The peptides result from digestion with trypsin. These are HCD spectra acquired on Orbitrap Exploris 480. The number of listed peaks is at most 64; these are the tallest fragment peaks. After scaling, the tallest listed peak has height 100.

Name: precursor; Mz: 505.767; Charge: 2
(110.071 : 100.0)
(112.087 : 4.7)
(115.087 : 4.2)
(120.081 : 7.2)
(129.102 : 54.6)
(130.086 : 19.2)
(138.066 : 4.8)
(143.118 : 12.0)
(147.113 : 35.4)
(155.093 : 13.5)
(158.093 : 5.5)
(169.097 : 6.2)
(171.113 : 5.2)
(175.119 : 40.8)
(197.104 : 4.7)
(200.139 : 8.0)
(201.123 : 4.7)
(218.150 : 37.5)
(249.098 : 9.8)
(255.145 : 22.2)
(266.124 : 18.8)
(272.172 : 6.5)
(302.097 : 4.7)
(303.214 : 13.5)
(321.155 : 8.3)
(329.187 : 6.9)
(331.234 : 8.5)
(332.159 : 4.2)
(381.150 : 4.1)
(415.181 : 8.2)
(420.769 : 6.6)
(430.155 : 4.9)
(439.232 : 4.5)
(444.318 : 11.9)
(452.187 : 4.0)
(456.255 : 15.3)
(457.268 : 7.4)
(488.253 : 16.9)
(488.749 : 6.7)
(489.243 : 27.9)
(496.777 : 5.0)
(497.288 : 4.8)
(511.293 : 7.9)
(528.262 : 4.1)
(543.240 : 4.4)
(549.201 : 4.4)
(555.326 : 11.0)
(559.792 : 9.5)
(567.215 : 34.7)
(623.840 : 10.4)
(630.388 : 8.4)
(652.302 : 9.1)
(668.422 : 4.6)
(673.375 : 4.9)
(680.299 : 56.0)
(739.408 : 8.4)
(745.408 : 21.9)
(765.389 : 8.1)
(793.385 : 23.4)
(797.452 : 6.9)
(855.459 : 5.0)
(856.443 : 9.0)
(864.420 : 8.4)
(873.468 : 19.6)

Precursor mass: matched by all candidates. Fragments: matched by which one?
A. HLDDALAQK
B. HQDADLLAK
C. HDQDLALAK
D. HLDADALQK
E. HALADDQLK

Candidate B, HQDADLLAK. b and y ions with a match: 3 for A, 14 for B, 9 for C, 3 for D and 3 for E.

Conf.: 99%
Fragment matches: 147.113 y1; 218.150 y2; 331.234 y3; 444.318 y4; 630.388 y6; 745.408 y7; 873.468 y8; 266.124 b2; 381.150 b3; 452.187 b4; 567.215 b5; 680.299 b6; 793.385 b7; 864.420 b8; 129.102 y1-H2O; 130.086 y1-NH3; 200.139 y2-H2O; 201.123 y2-NH3; 855.459 y8-H2O; 856.443 y8-NH3; 249.098 b2-NH3; 549.201 b5-H2O; 652.302 a6; 765.389 a7; 302.097 internal DAD; 415.181 internal DADL; 430.155 internal QDAD; 110.071 H immonium